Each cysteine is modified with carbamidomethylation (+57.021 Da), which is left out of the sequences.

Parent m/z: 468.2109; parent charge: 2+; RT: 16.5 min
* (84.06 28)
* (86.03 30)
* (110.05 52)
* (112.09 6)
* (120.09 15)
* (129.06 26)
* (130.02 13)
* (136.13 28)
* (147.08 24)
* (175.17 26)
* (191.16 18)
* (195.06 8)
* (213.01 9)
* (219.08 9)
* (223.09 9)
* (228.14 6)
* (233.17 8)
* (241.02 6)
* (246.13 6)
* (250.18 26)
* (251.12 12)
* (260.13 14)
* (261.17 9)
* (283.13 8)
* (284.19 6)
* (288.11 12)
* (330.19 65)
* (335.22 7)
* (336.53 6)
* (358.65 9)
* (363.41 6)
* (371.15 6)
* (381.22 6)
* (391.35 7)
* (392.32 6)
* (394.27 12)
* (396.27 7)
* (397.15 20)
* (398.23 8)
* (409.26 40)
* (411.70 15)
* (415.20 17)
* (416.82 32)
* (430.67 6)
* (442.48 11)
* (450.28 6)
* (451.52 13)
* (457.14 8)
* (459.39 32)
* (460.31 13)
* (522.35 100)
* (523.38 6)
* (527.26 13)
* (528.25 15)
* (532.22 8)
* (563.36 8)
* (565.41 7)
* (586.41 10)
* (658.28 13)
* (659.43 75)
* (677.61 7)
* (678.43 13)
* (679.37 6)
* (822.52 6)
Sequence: QEDGDMLK [98%]
Mods: none
Theoretical neutral mass: 934.4066 Da
Precursor error: +0.7 ppm
Share of listed intensity explained: 20%
Bonds covered: 5 of 7
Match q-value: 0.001
Source protein: Myosin-A (O00934)
Measured neutral mass: 934.407 Da
Peaks accounted for: 86.03 [L/I immonium]; 129.06 [y(1)-H2O]; 147.08 [y(1)]; 241.02 [b(2)-NH3]; 260.13 [y(2)]; 391.35 [y(3)]; 459.39 [precursor-H2O(2+)]; 527.26 [b(5)-H2O]; 528.25 [b(5)-NH3]; 563.36 [y(5)]; 658.28 [b(6)-H2O]; 678.43 [y(6)]; 679.37 [y(6) isotope]

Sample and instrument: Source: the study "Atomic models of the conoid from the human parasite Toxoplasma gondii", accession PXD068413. Species of origin: Toxoplasma gondii. The protease used was trypsin. Instrument used: Orbitrap Eclipse. The fragment scans are low resolution (about ±0.5 m/z).